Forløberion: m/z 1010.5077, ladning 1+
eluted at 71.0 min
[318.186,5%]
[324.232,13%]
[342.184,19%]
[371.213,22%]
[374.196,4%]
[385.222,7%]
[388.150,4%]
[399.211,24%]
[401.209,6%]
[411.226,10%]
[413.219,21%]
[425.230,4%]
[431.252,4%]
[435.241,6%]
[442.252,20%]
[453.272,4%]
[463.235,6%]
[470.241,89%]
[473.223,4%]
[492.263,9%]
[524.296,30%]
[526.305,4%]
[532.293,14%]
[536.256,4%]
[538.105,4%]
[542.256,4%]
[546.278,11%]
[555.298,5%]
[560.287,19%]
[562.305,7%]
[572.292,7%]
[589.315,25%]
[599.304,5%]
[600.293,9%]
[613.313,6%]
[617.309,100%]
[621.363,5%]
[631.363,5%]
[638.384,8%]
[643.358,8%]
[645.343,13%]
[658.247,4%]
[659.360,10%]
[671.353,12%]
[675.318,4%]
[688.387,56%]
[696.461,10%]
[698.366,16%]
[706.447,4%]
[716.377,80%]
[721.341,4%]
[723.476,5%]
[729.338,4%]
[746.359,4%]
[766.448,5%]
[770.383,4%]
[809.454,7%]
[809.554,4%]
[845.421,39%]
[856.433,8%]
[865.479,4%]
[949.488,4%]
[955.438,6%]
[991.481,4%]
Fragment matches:
mz,ion
856.43,y7+
470.24,b5+
617.31,b6+
716.38,b7+
845.42,b8+
599.30,b6-H2O+
698.37,b7-H2O+
442.25,a5+
589.32,a6+
688.39,a7+
318.19,int(AFV)
342.18,int(PPF)
413.22,int(PPFA)
463.24,int(PFAF)
560.29,int(PPFAF)
562.31,int(PFAFV)
659.36,int(PPFAFV)
Peptide matches:
* GPPFAFVEF [likely]
* PPGFAFVEF [unlikely]
The fragments do not clearly separate these candidates.
Observed mass: 1009.500 Da

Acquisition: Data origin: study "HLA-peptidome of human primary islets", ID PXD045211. In terms of species, the sample is from Homo sapiens. Sample details: material: pancreatic islets; clinical group: non-diabetic donor; treatment: none (untreated); extract: HLA class I-bound peptides (W6/32 immunoprecipitation). Protease treatment was omitted before the peptides were measured. Tandem mass spectra were obtained on timsTOF SCP.